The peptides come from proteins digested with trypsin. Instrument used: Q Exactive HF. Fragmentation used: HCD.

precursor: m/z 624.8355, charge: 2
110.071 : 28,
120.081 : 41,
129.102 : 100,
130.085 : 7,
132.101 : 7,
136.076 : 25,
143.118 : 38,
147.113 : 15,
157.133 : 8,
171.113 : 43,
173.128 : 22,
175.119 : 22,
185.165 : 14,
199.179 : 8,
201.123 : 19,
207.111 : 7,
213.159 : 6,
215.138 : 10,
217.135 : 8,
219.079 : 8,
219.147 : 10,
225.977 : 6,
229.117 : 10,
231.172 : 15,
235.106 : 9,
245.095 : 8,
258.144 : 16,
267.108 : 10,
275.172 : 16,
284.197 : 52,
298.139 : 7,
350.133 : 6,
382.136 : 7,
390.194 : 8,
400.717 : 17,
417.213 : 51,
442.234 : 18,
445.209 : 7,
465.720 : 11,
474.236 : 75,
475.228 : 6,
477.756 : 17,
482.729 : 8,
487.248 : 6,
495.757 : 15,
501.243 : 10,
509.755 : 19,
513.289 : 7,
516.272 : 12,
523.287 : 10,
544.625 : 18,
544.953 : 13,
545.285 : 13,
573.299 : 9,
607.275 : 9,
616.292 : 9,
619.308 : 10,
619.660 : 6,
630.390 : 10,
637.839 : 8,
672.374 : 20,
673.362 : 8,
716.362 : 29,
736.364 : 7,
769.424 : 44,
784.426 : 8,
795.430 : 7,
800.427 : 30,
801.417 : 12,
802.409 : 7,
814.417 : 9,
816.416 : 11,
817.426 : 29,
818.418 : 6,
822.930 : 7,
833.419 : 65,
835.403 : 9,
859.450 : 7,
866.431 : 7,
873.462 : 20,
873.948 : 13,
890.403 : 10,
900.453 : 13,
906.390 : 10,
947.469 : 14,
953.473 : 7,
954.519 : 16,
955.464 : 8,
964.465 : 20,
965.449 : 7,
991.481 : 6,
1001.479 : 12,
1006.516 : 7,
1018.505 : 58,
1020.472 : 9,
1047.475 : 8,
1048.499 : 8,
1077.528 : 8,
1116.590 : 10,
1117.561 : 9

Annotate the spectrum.
132.101	y1 +L
231.172	y2 +V
573.299	b5
672.374	b6 +V
800.427	b7 +Q
400.717	b7^2
947.469	b8 +M[Oxidation]
474.236	b8^2
1018.505	b9 +A
509.755	b9^2
1117.561	b10 +V
213.159	y2-H2O
284.197	y3-H2O
465.720	b8-NH3^2
1001.479	b9-NH3
501.243	b9-NH3^2
298.139	int. PAE
445.209	int. PAEF
120.081	imm(F)

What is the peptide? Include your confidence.
KPAEFVQM[Oxidation]AVL
Estimated confidence: 0.99

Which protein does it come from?
Acyl-coenzyme A oxidase (F2P81_002155, A0A6A4TDG2), residues 609 to 619; number of other genes with the same peptide: 2.

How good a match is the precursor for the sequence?
Theory gives m/z 624.8365; the error is then -1.6 ppm.